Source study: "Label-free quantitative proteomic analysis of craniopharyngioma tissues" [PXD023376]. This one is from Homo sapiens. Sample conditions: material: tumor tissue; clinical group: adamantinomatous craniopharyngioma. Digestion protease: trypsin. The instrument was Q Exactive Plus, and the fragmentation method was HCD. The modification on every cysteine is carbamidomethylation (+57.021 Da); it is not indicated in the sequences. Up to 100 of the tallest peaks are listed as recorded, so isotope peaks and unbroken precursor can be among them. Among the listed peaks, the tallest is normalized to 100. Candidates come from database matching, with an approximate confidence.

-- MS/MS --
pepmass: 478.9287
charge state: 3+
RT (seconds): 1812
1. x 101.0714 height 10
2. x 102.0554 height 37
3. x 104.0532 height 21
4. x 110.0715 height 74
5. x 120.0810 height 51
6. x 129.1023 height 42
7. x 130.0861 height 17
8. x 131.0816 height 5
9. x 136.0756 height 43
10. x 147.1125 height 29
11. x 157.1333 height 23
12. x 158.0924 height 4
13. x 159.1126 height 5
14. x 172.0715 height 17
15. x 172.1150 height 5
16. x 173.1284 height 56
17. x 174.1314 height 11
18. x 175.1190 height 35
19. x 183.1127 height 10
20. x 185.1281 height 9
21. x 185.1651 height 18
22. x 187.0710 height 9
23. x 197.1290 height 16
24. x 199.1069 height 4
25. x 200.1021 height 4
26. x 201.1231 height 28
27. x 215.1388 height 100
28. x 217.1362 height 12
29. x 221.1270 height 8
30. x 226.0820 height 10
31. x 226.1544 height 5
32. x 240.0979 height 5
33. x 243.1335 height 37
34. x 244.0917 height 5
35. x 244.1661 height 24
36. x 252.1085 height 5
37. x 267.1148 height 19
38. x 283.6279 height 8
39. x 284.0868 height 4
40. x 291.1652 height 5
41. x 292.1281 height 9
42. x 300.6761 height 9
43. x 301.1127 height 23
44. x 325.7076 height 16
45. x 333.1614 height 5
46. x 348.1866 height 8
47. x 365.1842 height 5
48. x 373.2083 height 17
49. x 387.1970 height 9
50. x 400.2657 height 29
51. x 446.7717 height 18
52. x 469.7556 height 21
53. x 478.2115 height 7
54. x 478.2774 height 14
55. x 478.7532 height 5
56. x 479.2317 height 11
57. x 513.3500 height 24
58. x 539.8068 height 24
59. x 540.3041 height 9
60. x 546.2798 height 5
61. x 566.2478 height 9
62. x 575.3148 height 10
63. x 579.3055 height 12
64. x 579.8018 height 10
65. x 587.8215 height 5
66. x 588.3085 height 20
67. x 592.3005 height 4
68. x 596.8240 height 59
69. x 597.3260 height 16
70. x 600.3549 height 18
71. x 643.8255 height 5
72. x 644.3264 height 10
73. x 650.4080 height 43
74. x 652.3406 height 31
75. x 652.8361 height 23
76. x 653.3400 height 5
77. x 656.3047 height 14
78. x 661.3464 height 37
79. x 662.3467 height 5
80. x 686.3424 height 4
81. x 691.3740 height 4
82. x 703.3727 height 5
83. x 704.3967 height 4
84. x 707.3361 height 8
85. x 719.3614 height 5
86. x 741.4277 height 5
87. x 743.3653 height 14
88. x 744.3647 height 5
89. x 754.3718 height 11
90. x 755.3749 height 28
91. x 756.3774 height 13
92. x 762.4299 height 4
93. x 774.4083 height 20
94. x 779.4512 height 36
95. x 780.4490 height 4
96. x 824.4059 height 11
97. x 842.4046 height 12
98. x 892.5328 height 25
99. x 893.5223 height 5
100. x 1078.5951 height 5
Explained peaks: 147.1125 y1 +K; 244.1661 y2 +P; 400.2657 y3 +R; 513.3500 y4 +I; 650.4080 y5 +H; 325.7076 y5++; 779.4512 y6 +E; 892.5328 y7 +L; 446.7717 y7++; 1078.5951 y9 +GE; 539.8068 y9++; 596.8240 y10++ +N; 661.3464 y11++ +E; 243.1335 b2 +LE; 129.1023 y1-H2O; 130.0861 y1-NH3; 226.1544 y2-H2O; 762.4299 y6-NH3; 587.8215 y10-H2O++; 588.3085 y10-NH3++; 652.3406 y11-H2O++; 215.1388 a2; 172.0715 NG internal; 187.0710 GE internal; 226.0820 EN-H2O internal; 244.0917 EN internal; 301.1127 ENG internal; 102.0554 imm E; 110.0715 imm H; 540.3041 y9++ M+1; 597.3260 y10++ M+1; 780.4490 y6 M+1
ID: LENGELEHIRPK
P(correct): 99%
Molecular formula: C62H103N19O20; Bond coverage: 10 of 11; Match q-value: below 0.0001; Organism: Homo sapiens; Order not fixed by the main ion series: G4-E5